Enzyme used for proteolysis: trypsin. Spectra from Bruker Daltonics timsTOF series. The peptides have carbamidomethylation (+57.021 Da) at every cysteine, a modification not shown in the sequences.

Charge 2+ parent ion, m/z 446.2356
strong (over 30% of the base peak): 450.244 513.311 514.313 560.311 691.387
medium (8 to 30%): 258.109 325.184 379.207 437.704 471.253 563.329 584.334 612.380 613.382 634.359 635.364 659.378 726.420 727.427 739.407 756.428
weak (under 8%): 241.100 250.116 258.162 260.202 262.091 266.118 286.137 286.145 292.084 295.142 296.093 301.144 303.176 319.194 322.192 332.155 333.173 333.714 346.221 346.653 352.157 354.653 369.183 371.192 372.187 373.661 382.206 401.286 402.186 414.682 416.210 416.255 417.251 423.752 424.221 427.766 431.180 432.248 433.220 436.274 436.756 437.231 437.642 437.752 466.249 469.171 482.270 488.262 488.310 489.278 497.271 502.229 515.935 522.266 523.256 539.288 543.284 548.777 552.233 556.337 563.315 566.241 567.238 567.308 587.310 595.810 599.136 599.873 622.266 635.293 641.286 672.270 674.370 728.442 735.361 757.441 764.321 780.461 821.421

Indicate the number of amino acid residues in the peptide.
It contains 9 residues.

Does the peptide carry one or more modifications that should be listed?
Negative.

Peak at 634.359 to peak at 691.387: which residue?
The observed gap, 57.028, agrees with the residue mass of glycine (G), 57.021.

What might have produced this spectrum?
{"AEGAIAGFR": "almost certain, 99%"}

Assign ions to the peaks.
{"y3": 379.21, "y4": 450.24, "y5": 563.33, "y6": 634.36, "y7": 691.39, "b3": 258.11, "y4-NH3": 433.22, "b5-H2O": 424.22, "parent-H2O²⁺": 437.23, "internal-EGAI": 371.19}